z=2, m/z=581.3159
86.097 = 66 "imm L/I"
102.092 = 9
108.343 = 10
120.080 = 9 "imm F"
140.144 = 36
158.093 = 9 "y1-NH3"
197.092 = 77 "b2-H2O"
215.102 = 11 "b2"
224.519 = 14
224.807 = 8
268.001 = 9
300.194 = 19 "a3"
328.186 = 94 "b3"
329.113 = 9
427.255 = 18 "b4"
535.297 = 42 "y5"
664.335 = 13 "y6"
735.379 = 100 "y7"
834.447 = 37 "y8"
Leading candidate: [Acetyl]-TALVAEGVFGR [almost certain, 99%]
Calculated mass: 1160.6190 Da
Intensity explained: 84%
Backbone bonds with an ion: 5 of 10
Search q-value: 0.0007
Order taken from the database: T1-A2, G7-R11

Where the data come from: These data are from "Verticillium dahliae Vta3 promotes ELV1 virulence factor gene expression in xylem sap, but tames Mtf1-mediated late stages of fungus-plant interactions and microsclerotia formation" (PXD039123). The sample comes from Verticillium dahliae JR2. Experimental condition: strain: JR2; material: mycelium; medium: potato dextrose medium; time: 5 days growth; extract: GFP-Trap pull-down eluate. enzyme=trypsin. Acquired on Q Exactive HF. Peaks come from MaxQuant's processed lists, in which most multiply charged fragments are given as 1+.